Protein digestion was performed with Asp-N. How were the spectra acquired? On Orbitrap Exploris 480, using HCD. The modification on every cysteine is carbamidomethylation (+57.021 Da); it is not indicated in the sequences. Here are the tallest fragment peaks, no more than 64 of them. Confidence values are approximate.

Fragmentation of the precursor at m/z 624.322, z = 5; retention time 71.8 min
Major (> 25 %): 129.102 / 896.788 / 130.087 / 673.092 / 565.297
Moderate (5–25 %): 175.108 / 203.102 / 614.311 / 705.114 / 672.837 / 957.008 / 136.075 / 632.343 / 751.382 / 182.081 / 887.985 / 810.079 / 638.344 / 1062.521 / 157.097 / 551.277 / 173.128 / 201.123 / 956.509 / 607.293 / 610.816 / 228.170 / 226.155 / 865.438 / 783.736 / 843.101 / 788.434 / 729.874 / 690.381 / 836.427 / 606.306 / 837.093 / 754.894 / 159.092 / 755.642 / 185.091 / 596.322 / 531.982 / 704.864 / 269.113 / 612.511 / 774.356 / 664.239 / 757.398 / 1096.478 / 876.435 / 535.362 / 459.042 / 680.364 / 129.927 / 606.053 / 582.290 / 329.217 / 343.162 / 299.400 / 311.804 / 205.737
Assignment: TTVKPYCNEIHAQAQLWLKRDPKASY
Probability: 90%
Also possible: none close
Matched intensity: 35% | Bonds covered: 11 of 25 | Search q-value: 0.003
Peak annotations: immonium Y 136.075, immonium W 159.092, a2 175.108, y1 182.081, b2-H2O 185.091, b2 203.102, y2 269.113, internal TVK 329.217, y5 565.297, y10^2 632.343, internal PYCNE 664.239, b6 690.381, y13^2 788.434, y20^3 810.079, y7 836.427, y15^2 887.985, y22^3 896.788, y16^2 956.509, y16^2 M+1 957.008